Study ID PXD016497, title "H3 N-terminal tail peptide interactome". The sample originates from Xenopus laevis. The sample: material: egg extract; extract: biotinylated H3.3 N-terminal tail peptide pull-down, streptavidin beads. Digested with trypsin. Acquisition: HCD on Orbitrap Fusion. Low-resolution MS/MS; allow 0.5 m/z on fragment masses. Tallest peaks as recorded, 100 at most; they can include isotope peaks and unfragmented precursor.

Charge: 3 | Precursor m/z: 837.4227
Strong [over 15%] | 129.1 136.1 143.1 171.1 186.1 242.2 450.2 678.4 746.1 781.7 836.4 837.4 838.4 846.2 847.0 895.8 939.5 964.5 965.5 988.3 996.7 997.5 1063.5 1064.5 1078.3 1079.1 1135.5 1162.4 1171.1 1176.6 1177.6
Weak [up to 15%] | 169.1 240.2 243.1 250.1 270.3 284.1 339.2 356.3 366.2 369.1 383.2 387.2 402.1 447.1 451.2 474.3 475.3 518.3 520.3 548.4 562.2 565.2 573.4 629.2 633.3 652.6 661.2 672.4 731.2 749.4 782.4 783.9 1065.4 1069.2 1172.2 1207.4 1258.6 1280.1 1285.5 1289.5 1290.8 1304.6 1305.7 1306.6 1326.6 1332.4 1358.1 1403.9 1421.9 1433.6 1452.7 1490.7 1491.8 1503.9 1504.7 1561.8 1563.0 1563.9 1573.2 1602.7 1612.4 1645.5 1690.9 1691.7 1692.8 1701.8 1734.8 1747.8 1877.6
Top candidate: AVANYDSVEAGEKLVQSALDAFGR
Posterior probability: 99%
Other possibilities: none close
Mods: none
Molecular formula: C109H172N30O38
Labelled peaks:
136.1: Imm-Y
143.1: a2+
171.1: b2+
242.2: b3+
339.2: b4-NH3+
356.3: b4+
450.2: y4+
451.2: y4+ isotope
565.2: y5+
661.2: y6-NH3+
678.4: y6+
746.1: y14++
749.4: y7+
781.7: y15++
846.2: y16++
895.8: y17++
964.5: y9+
965.5: y9+ isotope
996.7: y19++
1063.5: y10+
1069.2: y20-H2O++
1078.3: y20++
1135.5: y21++
1171.1: y22++
1176.6: y11+
1177.6: y11+ isotope
1304.6: y12+
1490.7: y14+
1491.8: y14+ isotope
1561.8: y15+
1690.9: y16+